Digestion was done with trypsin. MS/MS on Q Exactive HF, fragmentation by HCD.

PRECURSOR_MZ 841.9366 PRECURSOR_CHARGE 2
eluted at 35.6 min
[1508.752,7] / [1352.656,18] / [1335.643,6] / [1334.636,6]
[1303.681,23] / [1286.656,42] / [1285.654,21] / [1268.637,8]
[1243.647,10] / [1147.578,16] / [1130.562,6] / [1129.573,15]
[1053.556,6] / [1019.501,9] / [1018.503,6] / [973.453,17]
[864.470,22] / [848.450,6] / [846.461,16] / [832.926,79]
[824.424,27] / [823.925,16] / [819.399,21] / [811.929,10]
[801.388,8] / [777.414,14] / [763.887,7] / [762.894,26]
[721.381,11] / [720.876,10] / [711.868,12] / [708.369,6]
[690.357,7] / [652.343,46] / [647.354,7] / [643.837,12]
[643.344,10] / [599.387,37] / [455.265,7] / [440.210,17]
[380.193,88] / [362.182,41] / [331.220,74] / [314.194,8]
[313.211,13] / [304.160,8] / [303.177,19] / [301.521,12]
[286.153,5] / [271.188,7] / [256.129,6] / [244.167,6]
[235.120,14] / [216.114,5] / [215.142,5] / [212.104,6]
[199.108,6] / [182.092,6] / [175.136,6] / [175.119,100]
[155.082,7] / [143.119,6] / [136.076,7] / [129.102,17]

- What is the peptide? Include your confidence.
  ELHPGIGDYALADRR (99%)

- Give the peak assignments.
  Y immonium at 136.08, int(PG) at 155.08, y1 at 175.12, a2 at 215.14, int(HP) at 235.12, y2-H2O at 313.21, y2-NH3 at 314.19, y2 at 331.22, b3-H2O at 362.18, b3 at 380.19, y12-H2O 2+ at 643.34, y12-NH3 2+ at 643.84, b6 at 647.35, y12 2+ at 652.34, y13-H2O 2+ at 711.87, y13 2+ at 720.88, y13 2+ iso1 at 721.38, y14 2+ at 777.41, b8-H2O at 801.39, b8 at 819.40, precursor-H2O 2+ at 832.93, y7-H2O at 846.46, y7 at 864.47, y9-H2O at 1018.50, y9-NH3 at 1019.50, y12-H2O at 1285.65, y12-NH3 at 1286.66, y12 at 1303.68, b13-H2O at 1334.64, b13-H2O iso1 at 1335.64, b13 at 1352.66, b14 at 1508.75

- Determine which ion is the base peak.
  Ion: y1. m/z: 175.119. Corresponds to the last residue (R), charge 1+.